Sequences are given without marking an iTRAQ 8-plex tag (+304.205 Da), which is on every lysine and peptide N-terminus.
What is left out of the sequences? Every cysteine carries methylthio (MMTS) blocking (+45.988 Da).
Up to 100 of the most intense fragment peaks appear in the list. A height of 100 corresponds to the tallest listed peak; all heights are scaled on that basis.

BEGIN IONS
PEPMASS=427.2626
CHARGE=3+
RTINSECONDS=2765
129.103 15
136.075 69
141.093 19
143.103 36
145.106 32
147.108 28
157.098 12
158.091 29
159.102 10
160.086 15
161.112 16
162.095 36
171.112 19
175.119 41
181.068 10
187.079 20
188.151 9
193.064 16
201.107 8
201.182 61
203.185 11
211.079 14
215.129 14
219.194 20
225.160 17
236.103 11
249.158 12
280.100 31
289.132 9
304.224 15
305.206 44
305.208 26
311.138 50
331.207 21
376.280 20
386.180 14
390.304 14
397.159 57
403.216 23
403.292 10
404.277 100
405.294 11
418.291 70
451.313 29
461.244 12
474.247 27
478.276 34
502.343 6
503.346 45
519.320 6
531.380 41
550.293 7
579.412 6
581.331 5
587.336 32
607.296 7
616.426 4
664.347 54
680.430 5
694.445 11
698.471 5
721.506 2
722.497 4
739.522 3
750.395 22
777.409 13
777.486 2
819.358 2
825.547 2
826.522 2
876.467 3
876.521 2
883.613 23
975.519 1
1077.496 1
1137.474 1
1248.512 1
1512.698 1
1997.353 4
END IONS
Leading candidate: VVLGEFGVR
Assignment confidence: 98%
Modifications: only the fixed ones | Theoretical neutral mass: 1278.7603 Da | Precursor mass error: +4.4 ppm | Intensity explained: 26% | Bond coverage: 6 of 8 | Protein: DNA-directed RNA polymerases I and III subunit RPAC1 (POLR1C, O15160) | Residues: 14-22 | Species: Homo sapiens | Neutral mass: 1278.766 Da
Peak assignments:
158.091: y1-NH3
175.119: y1
305.208: cleaved tag
331.207: y3
376.280: a1
404.277: b1
461.244: y4-NH3
478.276: y4
503.346: b2
616.426: b3
664.347: y6
777.409: y7

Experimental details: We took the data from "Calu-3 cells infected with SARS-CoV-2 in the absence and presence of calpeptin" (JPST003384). Sampled organism(s): Homo sapiens. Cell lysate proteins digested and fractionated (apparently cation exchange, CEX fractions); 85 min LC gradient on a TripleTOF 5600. Sample conditions: strain: Calu-3; material: cells. Protein digestion was performed with trypsin. MS used: TripleTOF 5600.